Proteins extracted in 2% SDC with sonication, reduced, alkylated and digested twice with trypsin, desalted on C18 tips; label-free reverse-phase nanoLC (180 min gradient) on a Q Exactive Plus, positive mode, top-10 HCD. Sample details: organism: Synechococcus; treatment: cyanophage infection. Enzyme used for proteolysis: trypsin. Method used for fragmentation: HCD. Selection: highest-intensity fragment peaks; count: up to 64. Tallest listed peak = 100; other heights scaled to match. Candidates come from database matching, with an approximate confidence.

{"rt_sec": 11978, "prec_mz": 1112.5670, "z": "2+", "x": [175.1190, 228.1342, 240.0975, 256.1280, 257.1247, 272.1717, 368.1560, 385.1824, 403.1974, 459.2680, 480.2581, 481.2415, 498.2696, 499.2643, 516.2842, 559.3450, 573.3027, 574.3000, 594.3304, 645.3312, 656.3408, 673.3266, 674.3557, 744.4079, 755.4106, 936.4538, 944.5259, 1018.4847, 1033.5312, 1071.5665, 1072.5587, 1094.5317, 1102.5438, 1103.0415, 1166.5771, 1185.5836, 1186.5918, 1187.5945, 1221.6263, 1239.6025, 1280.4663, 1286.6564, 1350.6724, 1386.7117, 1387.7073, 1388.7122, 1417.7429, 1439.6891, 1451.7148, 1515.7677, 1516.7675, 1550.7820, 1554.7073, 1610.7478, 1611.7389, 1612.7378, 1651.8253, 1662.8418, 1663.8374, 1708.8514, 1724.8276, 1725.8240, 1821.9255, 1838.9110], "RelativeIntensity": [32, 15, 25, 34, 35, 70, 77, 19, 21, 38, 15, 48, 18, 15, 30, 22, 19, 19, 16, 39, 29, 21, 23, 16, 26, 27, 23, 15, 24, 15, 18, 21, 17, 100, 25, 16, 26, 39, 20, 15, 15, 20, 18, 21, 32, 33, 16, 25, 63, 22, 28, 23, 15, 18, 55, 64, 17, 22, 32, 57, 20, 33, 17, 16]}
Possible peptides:
* (cam)-TPFLGTVTENYSLVADGGIGR - possible
Marked peaks: 175.1190 y1, 459.2680 y5, 574.3000 y6, 645.3312 y7, 744.4079 y8, 944.5259 y10, 1221.6263 y12, 1350.6724 y13, 1451.7148 y14, 1550.7820 y15, 1651.8253 y16, 1708.8514 y17, 1821.9255 y18, 1033.5312 y20²⁺, 256.1280 b2, 403.1974 b3, 516.2842 b4, 573.3027 b5, 674.3557 b6, 385.1824 b3-H2O, 498.2696 b4-H2O, 656.3408 b6-H2O, 755.4106 b7-H2O, 228.1342 a2